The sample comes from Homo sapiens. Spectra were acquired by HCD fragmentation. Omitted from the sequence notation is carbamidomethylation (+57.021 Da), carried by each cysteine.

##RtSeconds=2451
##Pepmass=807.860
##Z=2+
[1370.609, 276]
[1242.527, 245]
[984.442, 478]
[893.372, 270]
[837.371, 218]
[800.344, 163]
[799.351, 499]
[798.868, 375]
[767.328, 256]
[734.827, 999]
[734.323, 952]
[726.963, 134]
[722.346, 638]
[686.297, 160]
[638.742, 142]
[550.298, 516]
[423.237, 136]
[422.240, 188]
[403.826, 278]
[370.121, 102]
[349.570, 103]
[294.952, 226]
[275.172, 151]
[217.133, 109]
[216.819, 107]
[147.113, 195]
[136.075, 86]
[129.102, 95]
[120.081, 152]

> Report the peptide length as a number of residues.
It contains 13 residues.

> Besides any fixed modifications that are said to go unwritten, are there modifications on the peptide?
Yes, it bears deamidation on N9.

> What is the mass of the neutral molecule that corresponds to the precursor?
Using (m/z − 1.00728) × 2, the mass is 1613.705 Da.

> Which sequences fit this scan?
FPQEEFDGN[Deamidated]QFQK [fairly high]; or FPQEEFDGNQ[Deamidated]FQK [very low]
Too few site-determining ions to place the modification firmly.

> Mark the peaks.
- y(1), 147.113
- y(2), 275.172
- y(3), 422.240
- y(4), 550.298
- y(6), 722.346
- y(7), 837.371
- y(8), 984.442
- y(10), 1242.527
- y(12)^2, 734.323
- b(7), 893.372
- y(1)-H2O, 129.102
- a(2), 217.133
- prec-NH3^2, 799.351
- Imm-F, 120.081
- y(12)^2 M+1, 734.827

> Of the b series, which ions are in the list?
b7.